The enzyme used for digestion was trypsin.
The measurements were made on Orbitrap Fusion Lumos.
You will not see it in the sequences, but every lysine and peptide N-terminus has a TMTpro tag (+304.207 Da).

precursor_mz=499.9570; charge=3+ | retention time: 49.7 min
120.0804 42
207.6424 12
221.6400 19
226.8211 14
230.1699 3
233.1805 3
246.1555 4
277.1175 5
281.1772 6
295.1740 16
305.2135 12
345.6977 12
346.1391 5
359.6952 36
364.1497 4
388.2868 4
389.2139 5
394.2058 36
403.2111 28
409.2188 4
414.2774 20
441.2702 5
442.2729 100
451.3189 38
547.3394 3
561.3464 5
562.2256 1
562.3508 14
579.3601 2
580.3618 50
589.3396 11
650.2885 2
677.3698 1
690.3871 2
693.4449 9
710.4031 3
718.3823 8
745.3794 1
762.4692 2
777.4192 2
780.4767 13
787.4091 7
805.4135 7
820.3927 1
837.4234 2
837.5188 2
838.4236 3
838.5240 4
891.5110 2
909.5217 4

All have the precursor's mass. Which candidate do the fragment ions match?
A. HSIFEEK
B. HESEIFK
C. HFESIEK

Option C: HFESIEK.

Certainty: very high, 99%
Ions assigned: 451.32 y1; 580.36 y2; 693.44 y3; 780.48 y4; 909.52 y5; 442.27 b1; 221.64 b1++; 589.34 b2; 295.17 b2++; 718.38 b3; 359.70 b3++; 805.41 b4; 403.21 b4++; 562.35 y2-H2O; 762.47 y4-H2O; 891.51 y5-H2O; 787.41 b4-H2O; 394.21 b4-H2O++; 414.28 a1; 561.35 a2; 690.39 a3; 777.42 a4; 277.12 FE internal; 346.14 FES-H2O internal; 364.15 FES internal; 120.08 F immonium; 305.21 tag ion